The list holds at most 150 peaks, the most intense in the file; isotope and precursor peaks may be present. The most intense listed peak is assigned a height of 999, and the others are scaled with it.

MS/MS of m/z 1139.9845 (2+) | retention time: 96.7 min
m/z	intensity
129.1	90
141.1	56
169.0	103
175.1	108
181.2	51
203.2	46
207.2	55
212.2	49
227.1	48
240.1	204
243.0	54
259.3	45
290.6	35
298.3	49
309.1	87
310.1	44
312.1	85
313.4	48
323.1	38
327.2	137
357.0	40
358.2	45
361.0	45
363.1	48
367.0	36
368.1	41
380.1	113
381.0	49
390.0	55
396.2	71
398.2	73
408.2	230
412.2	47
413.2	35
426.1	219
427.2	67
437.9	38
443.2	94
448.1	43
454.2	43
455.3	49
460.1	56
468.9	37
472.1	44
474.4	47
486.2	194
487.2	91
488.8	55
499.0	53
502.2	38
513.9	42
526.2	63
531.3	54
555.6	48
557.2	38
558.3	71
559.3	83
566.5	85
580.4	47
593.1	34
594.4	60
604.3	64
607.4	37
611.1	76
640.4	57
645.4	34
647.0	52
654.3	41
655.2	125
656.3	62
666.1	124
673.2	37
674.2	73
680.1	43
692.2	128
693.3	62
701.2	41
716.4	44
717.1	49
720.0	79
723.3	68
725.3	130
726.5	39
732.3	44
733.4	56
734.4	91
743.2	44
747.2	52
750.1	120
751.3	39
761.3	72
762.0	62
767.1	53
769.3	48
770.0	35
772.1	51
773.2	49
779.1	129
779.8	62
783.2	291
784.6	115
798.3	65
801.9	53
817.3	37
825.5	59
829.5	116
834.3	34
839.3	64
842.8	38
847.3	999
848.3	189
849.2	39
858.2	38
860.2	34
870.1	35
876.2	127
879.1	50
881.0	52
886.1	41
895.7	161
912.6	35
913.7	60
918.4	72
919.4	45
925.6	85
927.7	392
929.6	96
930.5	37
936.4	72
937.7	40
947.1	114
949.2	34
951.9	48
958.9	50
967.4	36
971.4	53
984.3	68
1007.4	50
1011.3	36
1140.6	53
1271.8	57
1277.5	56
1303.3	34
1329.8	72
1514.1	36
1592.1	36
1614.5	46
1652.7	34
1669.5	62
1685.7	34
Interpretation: (-17.03)-QQSVPAASSYDSPMPPSM(+15.99)EDR (firm)
PTMs: cyclisation to pyroglutamate on the N-terminus and oxidation on M18
Chemical formula: C94H143N25O37S2
Calculated mass: 2277.9518 Da
Precursor mass error: +1.2 ppm
Share of listed intensity explained: 28%
Bond coverage: 9 of 20
Observed mass: 2277.954 Da
Fragment assignments:
| m/z | ion |
|---|---|
| 175.1 | y(1) |
| 212.2 | a(2) |
| 240.1 | b(2) |
| 309.1 | b(3)-H2O |
| 327.2 | b(3) |
| 398.2 | a(4) |
| 408.2 | b(4)-H2O |
| 426.1 | b(4) |
| 427.2 | b(4)+i |
| 734.4 | b(8)-H2O |
| 750.1 | y(6) |
| 751.3 | y(6)+i |
| 839.3 | b(9) |
| 847.3 | y(7) |
| 848.3 | y(7)+i |
| 927.7 | y(17)^2 |
| 1277.5 | y(11) |
| 1614.5 | y(14) |

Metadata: Protein cleavage by trypsin. Precursor fragmentation: HCD. MS2 resolution: low (0.5 m/z tolerance).